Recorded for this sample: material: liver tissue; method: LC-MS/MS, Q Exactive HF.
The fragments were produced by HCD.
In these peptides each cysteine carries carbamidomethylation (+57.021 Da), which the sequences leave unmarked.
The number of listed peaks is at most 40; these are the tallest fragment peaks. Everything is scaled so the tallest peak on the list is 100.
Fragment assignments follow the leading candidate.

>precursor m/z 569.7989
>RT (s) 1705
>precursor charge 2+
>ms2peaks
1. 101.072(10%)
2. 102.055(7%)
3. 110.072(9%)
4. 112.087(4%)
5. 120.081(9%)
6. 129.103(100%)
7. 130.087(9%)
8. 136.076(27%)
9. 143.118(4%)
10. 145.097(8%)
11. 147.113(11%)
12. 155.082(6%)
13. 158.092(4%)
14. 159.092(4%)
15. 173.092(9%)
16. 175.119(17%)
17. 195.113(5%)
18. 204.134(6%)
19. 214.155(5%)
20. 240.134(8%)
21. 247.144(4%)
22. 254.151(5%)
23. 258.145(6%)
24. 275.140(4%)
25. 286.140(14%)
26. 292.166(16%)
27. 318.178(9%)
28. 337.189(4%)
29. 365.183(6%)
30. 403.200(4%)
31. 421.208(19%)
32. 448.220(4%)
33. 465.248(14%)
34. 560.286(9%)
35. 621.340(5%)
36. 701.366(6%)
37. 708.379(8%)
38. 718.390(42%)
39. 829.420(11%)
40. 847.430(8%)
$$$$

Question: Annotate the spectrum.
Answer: 147.11: y(1) | 204.13: y(2) | 318.18: y(3) | 465.25: y(4) | 621.34: y(6) | 718.39: y(7) | 847.43: y(8) | 292.17: b(2) | 421.21: b(3) | 129.10: y(1)-H2O | 130.09: y(1)-NH3 | 448.22: y(4)-NH3 | 701.37: y(7)-NH3 | 829.42: y(8)-H2O | 275.14: b(2)-NH3 | 403.20: b(3)-H2O | 155.08: int(PG) | 240.13: int(KE-H2O) | 247.14: int(VF) | 254.15: int(PGV) | 258.15: int(KE) | 102.06: imm E | 120.08: imm F | 136.08: imm Y

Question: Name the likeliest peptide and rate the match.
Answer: YKEPGVFNGK
Assignment confidence: almost certain, 99%
Could also be: none

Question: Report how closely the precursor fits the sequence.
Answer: That is an error of +1.2 ppm, since the calculated m/z is 569.7982.

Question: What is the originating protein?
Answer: Flavin-containing monooxygenase 3 (FMO3, P31513), residues 176 to 185.

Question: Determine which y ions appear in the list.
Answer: y1, y2, y3, y4, y6, y7 and y8.